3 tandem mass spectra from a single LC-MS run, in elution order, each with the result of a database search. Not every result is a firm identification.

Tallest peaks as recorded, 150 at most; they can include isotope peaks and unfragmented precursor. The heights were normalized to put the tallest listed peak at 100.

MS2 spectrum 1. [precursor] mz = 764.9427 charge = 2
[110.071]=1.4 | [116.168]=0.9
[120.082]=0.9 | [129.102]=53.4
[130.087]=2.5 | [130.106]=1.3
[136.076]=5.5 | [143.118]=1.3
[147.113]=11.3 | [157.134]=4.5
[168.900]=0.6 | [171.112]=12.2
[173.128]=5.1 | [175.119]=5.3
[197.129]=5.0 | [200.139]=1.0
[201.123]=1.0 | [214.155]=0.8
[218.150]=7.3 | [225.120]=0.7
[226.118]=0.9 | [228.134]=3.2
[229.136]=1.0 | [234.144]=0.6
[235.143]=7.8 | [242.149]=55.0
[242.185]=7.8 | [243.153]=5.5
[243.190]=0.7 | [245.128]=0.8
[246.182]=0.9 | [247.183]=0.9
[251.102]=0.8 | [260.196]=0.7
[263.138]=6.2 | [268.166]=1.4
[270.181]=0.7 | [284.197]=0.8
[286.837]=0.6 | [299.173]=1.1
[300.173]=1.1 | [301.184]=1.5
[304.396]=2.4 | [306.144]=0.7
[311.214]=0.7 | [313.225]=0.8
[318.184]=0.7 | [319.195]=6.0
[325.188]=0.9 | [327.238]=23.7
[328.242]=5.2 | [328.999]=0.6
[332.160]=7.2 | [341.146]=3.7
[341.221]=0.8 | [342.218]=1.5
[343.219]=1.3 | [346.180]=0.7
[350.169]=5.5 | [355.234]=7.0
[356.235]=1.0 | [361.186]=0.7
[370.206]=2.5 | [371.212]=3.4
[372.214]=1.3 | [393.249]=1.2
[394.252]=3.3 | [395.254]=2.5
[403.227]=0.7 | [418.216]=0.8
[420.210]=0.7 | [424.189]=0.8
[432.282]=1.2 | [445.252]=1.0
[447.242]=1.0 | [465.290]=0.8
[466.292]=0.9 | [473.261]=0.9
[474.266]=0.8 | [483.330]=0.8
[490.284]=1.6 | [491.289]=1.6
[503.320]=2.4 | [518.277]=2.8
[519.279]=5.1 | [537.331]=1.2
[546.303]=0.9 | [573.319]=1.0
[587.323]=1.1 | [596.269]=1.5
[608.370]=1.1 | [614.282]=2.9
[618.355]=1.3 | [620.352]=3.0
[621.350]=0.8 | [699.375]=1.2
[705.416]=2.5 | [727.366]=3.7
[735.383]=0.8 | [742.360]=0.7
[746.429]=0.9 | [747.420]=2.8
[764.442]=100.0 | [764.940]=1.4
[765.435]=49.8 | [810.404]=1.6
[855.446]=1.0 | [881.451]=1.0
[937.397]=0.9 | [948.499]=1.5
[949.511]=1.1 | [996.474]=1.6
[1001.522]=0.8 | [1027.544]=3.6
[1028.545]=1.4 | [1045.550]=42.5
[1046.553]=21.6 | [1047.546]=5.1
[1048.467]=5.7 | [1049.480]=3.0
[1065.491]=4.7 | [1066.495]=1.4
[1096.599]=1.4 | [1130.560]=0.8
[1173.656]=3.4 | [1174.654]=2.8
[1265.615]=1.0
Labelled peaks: 129.102 -> y1-H2O, 130.087 -> y1-NH3, 130.106 -> y1-H2O iso1, 143.118 -> a2, 147.113 -> y1, 171.112 -> b2, 200.139 -> y2-H2O, 201.123 -> y2-NH3, 214.155 -> a3, 218.150 -> y2, 226.118 -> int PGA, 242.149 -> b3, 242.185 -> int IK, 243.153 -> b3 iso1, 243.190 -> int IK iso1, 301.184 -> y3-H2O, 313.225 -> int AIK, 319.195 -> y3, 327.238 -> a4, 328.242 -> a4 iso1, 341.146 -> int PGAD, 355.234 -> b4, 356.235 -> b4 iso1, 403.227 -> b9-H2O++, 432.282 -> y4, 483.330 -> b5, 503.320 -> y5, 587.323 -> y12++, 705.416 -> y7, 764.442 -> p++, 764.940 -> p++ iso1, 948.499 -> y10, 1027.544 -> y11-H2O, 1028.545 -> y11-H2O iso1, 1045.550 -> y11, 1046.553 -> y11 iso1, 1096.599 -> b12, 1173.656 -> y12, 1174.654 -> y12 iso1
Leading candidate: LGAIKPGADTTALTAK selected as M+1 (prob. 99%)
Elemental formula: C67H118N18O22; Observed mass: 1527.871 Da (M+1 peak)

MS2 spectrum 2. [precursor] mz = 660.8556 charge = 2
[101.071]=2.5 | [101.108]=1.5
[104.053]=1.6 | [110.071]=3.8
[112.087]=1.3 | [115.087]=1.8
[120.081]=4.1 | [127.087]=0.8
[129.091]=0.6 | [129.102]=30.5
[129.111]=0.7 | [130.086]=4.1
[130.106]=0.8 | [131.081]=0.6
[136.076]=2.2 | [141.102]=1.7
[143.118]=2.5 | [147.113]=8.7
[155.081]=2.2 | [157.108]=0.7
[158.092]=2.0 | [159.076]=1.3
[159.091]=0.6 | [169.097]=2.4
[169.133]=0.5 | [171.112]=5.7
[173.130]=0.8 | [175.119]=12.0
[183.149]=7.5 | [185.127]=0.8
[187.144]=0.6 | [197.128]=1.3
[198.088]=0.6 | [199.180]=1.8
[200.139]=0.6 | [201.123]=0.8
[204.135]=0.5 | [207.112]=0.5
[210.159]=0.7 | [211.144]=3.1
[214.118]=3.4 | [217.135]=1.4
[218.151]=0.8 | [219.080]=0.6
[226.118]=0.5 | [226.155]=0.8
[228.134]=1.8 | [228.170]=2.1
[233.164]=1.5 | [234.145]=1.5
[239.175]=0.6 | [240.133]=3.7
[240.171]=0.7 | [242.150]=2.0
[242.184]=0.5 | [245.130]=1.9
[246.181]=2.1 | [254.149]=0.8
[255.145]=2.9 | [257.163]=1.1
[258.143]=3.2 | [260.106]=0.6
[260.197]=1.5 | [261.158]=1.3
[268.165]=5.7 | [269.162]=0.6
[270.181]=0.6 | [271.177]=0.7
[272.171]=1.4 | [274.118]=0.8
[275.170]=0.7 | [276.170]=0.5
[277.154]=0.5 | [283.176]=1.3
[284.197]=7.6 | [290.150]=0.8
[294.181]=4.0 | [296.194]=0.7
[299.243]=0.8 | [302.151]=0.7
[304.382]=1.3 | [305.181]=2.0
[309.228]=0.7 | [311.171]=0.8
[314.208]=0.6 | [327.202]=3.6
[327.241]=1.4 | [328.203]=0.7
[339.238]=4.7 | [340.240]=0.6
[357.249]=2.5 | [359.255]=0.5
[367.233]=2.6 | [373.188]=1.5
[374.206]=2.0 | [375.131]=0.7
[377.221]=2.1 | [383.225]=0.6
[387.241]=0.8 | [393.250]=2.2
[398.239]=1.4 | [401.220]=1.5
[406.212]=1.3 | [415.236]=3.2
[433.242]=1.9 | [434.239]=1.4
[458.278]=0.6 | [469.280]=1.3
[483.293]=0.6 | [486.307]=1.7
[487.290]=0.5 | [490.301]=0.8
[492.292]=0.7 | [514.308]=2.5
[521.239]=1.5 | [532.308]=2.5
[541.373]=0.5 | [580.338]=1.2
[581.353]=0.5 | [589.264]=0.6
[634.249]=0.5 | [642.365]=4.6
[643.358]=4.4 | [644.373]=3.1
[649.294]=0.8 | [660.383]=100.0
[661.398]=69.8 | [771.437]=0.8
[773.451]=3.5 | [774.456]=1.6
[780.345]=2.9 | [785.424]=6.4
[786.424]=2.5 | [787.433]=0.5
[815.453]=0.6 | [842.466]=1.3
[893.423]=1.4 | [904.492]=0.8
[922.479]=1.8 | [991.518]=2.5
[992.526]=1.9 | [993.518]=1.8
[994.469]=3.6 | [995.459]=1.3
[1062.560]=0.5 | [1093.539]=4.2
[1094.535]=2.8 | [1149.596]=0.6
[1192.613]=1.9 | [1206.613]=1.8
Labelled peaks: 101.071 -> Q immonium, 101.108 -> K immonium, 104.053 -> M immonium, 129.102 -> y1-H2O, 130.086 -> y1-NH3, 130.106 -> y1-H2O iso1, 143.118 -> a2, 147.113 -> y1, 171.112 -> b2, 200.139 -> y2-H2O, 201.123 -> y2-NH3, 218.151 -> y2, 240.133 -> b3-H2O, 258.143 -> b3, 305.181 -> y3, 311.171 -> b4-H2O, 373.188 -> int MLQ, 433.242 -> y4, 469.280 -> int LQVQ, 532.308 -> y5, 773.451 -> y7, 774.456 -> y7 iso1, 904.492 -> y8, 991.518 -> y9, 992.526 -> y9 iso1, 1062.560 -> y10, 1149.596 -> y11, 1206.613 -> y12
Leading candidate: IGSASMLQVQSAK selected as M+1 (prob. 99%)
Elemental formula: C55H98N16O19S; Observed mass: 1319.697 Da (M+1 peak)

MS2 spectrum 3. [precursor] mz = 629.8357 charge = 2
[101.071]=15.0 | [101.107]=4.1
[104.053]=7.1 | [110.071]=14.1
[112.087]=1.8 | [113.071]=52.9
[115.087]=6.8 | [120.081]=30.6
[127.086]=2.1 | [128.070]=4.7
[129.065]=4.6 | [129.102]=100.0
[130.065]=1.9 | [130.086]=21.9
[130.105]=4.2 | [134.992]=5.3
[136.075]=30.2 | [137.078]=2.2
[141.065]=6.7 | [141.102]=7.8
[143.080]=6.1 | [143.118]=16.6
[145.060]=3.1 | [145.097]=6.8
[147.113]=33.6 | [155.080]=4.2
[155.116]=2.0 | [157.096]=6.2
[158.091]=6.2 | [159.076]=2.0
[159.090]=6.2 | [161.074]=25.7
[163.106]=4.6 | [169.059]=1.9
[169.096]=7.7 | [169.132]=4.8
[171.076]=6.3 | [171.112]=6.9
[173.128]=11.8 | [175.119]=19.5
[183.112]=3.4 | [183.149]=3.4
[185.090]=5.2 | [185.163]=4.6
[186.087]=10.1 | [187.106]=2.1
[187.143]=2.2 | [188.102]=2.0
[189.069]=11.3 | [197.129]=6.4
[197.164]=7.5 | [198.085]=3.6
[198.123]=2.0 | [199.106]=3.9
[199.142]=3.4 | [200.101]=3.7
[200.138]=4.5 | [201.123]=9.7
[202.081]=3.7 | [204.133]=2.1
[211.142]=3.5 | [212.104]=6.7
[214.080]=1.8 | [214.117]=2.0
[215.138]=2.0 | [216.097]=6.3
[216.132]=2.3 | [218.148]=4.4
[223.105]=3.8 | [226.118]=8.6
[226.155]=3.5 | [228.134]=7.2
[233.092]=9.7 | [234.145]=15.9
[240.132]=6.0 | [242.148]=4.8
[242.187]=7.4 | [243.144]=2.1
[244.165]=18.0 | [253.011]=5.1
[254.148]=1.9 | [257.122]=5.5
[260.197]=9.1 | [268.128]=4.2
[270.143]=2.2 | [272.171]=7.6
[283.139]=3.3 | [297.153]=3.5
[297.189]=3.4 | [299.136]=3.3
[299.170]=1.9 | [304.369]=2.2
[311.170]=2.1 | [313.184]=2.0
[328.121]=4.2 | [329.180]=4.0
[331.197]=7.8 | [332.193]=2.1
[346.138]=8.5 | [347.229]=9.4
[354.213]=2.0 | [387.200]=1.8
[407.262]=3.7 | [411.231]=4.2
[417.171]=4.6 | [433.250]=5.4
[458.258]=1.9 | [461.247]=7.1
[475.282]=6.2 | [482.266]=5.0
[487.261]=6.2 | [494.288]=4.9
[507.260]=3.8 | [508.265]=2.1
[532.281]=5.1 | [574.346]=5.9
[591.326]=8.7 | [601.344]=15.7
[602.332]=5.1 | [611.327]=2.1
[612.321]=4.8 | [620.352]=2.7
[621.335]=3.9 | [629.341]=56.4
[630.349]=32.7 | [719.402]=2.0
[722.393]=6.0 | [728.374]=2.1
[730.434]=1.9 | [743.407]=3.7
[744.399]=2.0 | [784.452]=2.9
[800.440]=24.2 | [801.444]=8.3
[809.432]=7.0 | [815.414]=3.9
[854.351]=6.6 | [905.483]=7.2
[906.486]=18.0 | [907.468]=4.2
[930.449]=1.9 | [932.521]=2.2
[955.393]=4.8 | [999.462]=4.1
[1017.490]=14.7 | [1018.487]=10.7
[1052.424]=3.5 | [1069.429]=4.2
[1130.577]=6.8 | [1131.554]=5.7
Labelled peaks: 101.107 -> a1, 120.081 -> F immonium, 129.102 -> y1-H2O, 130.086 -> y1-NH3, 130.105 -> y1-H2O iso1, 136.075 -> Y immonium, 137.078 -> Y immonium iso1, 147.113 -> y1, 242.187 -> b2, 260.197 -> y2, 329.180 -> y5++, 407.262 -> y3, 494.288 -> y4, 621.335 -> p-NH3++, 744.399 -> y6, 815.414 -> y7, 930.449 -> y8, 999.462 -> b9, 1017.490 -> y9, 1018.487 -> y9 iso1, 1130.577 -> y10
Leading candidate: KLSDASYSFLK (prob. 75%)
Observed mass: 1257.657 Da

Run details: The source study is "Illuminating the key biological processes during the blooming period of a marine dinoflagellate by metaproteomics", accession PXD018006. Sample species: Prorocentrum donghaiense. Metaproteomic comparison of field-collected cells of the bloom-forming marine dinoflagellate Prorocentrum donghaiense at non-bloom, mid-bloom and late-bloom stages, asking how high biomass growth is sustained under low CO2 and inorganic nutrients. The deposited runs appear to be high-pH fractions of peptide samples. Conditions of this sample: material: cells (field phytoplankton); setting: coastal sea, dinoflagellate bloom area; extract: tryptic peptides, high-pH reversed-phase fraction. The peptides come from proteins digested with trypsin. MS/MS on Q Exactive HF, fragmentation by HCD.